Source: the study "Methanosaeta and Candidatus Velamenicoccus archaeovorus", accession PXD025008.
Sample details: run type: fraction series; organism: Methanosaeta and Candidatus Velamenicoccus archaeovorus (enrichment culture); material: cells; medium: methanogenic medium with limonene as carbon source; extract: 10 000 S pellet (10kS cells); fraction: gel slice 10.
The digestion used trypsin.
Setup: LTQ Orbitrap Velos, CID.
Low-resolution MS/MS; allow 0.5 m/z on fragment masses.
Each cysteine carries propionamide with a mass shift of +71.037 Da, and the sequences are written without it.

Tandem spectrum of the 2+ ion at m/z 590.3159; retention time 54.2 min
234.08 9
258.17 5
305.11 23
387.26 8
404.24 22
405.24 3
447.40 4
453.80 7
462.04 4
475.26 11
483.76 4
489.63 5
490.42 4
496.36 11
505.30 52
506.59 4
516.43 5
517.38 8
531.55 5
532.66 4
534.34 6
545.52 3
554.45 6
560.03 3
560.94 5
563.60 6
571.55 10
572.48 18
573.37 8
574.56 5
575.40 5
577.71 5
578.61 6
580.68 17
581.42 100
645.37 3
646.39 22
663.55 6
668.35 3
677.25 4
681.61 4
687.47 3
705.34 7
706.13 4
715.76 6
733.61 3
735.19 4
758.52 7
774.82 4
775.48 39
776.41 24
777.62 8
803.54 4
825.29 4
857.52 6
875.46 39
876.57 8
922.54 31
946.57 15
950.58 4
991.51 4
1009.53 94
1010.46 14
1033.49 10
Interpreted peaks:
234.08,y(2)
305.11,y(3)
404.24,y(4)
517.38,y(5)
646.39,y(6)
775.48,y(7)
922.54,y(8)
1009.53,y(9)
505.30,y(9)++
258.17,b(3)
405.24,b(4)
534.34,b(5)
776.41,b(7)
875.46,b(8)
946.57,b(9)
1033.49,b(10)
991.51,y(9)-H2O
496.36,y(9)-H2O++
645.37,b(6)-H2O
857.52,b(8)-H2O
581.42,prec-H2O++
876.57,b(8) 13C
1010.46,y(9) 13C
Top candidate: GISFEEIVASK
Certainty: 0.99
Modifications: none | Elemental formula: C53H86N12O18 | Intensity explained: 70% | Bonds covered: 9 of 10 | Order not fixed by the main ion series: G1-I2